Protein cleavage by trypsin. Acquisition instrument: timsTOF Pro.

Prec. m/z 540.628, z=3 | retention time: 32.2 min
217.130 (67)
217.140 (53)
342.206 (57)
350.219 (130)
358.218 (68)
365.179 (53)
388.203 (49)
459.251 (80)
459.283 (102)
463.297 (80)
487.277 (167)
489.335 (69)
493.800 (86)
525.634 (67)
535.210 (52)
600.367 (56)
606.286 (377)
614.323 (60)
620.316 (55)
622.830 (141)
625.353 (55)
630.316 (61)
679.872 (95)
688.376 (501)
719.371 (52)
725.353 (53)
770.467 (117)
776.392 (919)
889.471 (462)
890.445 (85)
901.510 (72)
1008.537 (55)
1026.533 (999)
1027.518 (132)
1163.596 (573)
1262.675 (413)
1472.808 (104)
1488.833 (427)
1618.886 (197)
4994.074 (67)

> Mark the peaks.
217.140 → a2
350.219 → int(IVH)
358.218 → b3
459.251 → y12(3+)
487.277 → int(IVHH)
606.286 → y5
622.830 → y11-18(2+)
688.376 → y12(2+)
719.371 → y6
776.392 → y7
889.471 → y8
901.510 → b8
1026.533 → y9
1163.596 → y10
1488.833 → y13

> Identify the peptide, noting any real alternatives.
1. MLIVHHLGISQSER [99%]